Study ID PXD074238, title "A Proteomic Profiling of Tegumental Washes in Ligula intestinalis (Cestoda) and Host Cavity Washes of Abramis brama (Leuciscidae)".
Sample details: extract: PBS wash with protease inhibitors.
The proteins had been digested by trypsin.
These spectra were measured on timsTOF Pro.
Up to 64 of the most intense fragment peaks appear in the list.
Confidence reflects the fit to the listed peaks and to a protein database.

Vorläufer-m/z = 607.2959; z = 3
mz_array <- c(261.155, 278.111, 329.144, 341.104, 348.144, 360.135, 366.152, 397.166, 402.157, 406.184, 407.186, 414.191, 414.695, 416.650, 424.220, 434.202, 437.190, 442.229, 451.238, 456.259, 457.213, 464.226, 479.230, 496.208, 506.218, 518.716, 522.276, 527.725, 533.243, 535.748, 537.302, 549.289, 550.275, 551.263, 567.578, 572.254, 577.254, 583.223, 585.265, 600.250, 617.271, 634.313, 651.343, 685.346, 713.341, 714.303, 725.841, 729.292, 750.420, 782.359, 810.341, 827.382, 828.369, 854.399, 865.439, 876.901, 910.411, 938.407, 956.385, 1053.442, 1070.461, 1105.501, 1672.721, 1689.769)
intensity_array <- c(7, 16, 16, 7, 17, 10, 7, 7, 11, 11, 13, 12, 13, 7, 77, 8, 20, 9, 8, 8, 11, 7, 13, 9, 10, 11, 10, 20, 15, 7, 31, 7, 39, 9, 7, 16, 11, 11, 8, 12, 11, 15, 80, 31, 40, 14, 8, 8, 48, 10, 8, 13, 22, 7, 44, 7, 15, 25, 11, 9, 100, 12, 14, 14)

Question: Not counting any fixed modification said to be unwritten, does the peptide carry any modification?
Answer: No, there is none to report.

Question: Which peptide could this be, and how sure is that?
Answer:
1) LNNHAYNQDVNIYNK	99%

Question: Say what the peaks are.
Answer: 261.155 y2, 278.111 internal YN, 329.144 internal DVN, 366.152 internal NNH, 407.186 y3-NH3, 414.191 b7²⁺, 424.220 y3, 437.190 internal NNHA, 442.229 internal DVNI, 451.238 a4, 479.230 b4, 522.276 a5, 533.243 b5-NH3, 537.302 y4, 550.275 b5, 585.265 b10²⁺, 634.313 y5-NH3, 651.343 y5, 713.341 b6, 750.420 y6, 810.341 b7-NH3, 827.382 b7, 828.369 b14-H2O²⁺, 865.439 y7, 938.407 b8-NH3, 1053.442 b9-NH3, 1070.461 b9, 1689.769 y14-NH3

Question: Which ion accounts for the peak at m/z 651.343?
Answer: The ion y5 accounts for m/z 651.343: the last 5 residues (NIYNK), charge 1+.